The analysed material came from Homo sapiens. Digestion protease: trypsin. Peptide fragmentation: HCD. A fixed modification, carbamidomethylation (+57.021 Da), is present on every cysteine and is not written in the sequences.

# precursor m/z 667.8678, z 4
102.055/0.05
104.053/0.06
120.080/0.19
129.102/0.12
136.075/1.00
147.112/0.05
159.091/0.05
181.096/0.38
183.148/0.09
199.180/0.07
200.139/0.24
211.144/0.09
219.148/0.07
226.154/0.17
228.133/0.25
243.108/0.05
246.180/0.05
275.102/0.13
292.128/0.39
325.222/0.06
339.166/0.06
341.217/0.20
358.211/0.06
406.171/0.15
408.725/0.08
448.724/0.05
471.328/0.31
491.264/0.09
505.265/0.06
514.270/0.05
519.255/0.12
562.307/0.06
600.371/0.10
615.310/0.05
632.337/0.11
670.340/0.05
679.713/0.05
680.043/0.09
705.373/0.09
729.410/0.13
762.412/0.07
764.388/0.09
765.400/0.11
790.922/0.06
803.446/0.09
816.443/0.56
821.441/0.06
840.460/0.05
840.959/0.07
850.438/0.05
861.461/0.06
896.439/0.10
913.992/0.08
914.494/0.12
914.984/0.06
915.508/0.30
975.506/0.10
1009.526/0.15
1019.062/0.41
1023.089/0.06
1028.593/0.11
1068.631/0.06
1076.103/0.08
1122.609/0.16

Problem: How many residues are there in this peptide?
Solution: The peptide is 23 residues long.

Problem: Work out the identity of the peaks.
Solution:
- 147.112: y(1)
- 246.180: y(2)
- 471.328: y(4)
- 600.371: y(5)
- 729.410: y(6)
- 816.443: y(7)
- 408.725: y(7)²⁺
- 915.508: y(8)
- 1028.593: y(9)
- 762.412: y(13)²⁺
- 790.922: y(14)²⁺
- 840.460: y(15)²⁺
- 913.992: y(16)²⁺
- 1019.062: y(18)²⁺
- 679.713: y(18)³⁺
- 292.128: b(2)
- 406.171: b(3)
- 519.255: b(4)
- 632.337: b(5)
- 764.388: b(13)²⁺
- 129.102: y(1)-H2O
- 275.102: b(2)-NH3
- 615.310: b(5)-NH3
- 183.148: LP-CO internal
- 200.139: NL-CO internal
- 211.144: LP internal
- 226.154: PK internal
- 228.133: NL internal
- 243.108: QN internal
- 325.222: PKV internal
- 341.217: NLL internal
- 358.211: PLF internal
- 102.055: E immonium
- 104.053: M immonium
- 120.080: F immonium
- 136.075: Y immonium
- 680.043: y(18)³⁺ iso1
- 840.959: y(15)²⁺ iso1
- 914.494: y(16)²⁺ iso1

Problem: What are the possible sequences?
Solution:
1. YQNLLPLFVGHNMLLVSEEPKVK (high)
Further peaks fit a co-eluting peptide: VYLKAPMILNGVCVIWK/3 at m/z 668.71, with y(5) 705.373, b(7) 803.446, y(7) 861.461, y(8) 975.506